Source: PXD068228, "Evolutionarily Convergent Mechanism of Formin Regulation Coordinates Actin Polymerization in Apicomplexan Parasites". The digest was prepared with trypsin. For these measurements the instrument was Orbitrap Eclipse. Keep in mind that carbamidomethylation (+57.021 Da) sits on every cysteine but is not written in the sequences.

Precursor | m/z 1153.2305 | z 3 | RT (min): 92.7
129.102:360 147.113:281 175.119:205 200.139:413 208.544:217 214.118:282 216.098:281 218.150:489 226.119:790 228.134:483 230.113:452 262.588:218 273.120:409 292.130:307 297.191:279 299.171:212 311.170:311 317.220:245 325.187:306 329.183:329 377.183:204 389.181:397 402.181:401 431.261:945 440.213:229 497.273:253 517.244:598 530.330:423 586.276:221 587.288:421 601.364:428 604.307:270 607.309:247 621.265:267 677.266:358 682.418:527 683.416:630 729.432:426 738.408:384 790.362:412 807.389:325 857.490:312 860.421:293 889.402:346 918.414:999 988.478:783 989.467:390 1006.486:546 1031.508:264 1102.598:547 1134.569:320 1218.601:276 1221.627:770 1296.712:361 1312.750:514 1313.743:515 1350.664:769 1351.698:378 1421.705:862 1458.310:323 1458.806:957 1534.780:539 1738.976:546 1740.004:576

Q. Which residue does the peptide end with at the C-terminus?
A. It is lysine (K).

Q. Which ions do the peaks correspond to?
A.
* 147.113 = y1 +K
* 218.150 = y2 +A
* 317.220 = y3 +V
* 431.261 = y4 +N
* 530.330 = y5 +V
* 601.364 = y6 +A
* 729.432 = y7 +Q
* 857.490 = y8 +Q
* 1221.627 = y11 +SNY
* 1350.664 = y12 +E
* 1421.705 = y13 +A
* 1534.780 = y14 +L
* 228.134 = b2 +QV
* 329.183 = b3 +T
* 604.307 = b5 +QF
* 1006.486 = b9
* 129.102 = y1-H2O
* 311.170 = b3-H2O
* 440.213 = b4-NH3
* 587.288 = b5-NH3
* 889.402 = b8-H2O
* 988.478 = b9-H2O
* 989.467 = b9-NH3
* 200.139 = a2
* 214.118 = internal VN
* 226.119 = internal PQ
* 230.113 = internal TQ
* 292.130 = internal QY
* 299.171 = internal QAV
* 325.187 = internal VPQ
* 377.183 = internal TQF
* 389.181 = internal PQY
* 402.181 = internal QCL
* 517.244 = internal PQYQ
* 790.362 = internal PQYQCL

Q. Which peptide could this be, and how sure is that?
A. QVTQFTDSVPQYQCLQLAESNYQQAVNVAK
Certainty: 0.99

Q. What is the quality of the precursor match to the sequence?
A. Calculated m/z: 1153.2279; error: +2.2 ppm.